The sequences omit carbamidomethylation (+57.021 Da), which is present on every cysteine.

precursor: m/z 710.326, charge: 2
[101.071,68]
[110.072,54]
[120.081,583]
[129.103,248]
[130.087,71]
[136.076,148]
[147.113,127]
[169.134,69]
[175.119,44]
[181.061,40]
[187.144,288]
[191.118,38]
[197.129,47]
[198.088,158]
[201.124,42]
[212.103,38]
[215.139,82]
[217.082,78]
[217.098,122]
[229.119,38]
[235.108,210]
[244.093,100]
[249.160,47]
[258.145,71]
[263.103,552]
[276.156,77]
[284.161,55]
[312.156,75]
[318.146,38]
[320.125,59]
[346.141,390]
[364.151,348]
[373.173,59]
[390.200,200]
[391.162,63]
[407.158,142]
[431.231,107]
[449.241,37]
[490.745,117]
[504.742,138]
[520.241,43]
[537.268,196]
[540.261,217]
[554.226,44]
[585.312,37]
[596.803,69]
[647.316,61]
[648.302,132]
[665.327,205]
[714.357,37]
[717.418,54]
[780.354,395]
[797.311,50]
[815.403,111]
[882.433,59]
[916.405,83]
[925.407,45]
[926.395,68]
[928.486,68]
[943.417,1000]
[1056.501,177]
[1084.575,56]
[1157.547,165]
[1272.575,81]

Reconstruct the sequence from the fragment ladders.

Precursor: m/z 710.326; charge: 2+; neutral mass: 1418.637 Da.

The y ions, taken from the C-terminus, build up from water plus a proton (19.018):
y1 147.113: +128.095 = K
y2 276.156: +129.043 = E
y3 390.200: +114.044 = N
y4 537.268: +147.068 = F
y5 665.327: +128.059 = Q
y6 780.354: +115.027 = a mass that would fit D
y7 943.417: +163.063 = Y
y8 1056.501: +113.084 = L/I
y9 1157.547: +101.046 = T
y10 1272.575: +115.028 = D
Going from the last y ion to the whole peptide (MH+): 147.07 = F

With a proton (1.007) as the starting point, the b ladder from the N-terminus reads:
b2 263.103: +262.096 = possibly D + F, or M + M (order not shown)
b3 364.151: +101.048 = T

These steps get as far as FDTLY[115.027]QFNEK, leaving the gaps open. Leu and Ile weigh the same, so both are written L.

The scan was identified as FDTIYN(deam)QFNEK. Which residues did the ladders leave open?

The gap of 115.027 is N(deam), calculated 115.027.
The whole peptide comes to 1418.635 Da, against 1418.637 measured.

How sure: near certain
Peak assignments: y1 147.113; y2 276.156; y3 390.200; y4 537.268; y5 665.327; y6 780.354; y7 943.417; y8 1056.501; y9 1157.547; y10 1272.575; b2 263.103; b3 364.151; y1-H2O 129.103; y1-NH3 130.087; y2-H2O 258.145; y3-NH3 373.173; y4-NH3 520.241; y5-H2O 647.316; y5-NH3 648.302; y7-H2O 925.407; y7-NH3 926.395; b3-H2O 346.141; a2 235.108; internal TI-CO 187.144; internal TI-H2O 197.129; internal TI 215.139; internal DT 217.082; internal N(deam)Q 244.093; internal N(deam)QF 391.162; internal YN(deam)Q 407.158; internal YN(deam)QF 554.226; immonium Q 101.071; immonium F 120.081; immonium Y 136.076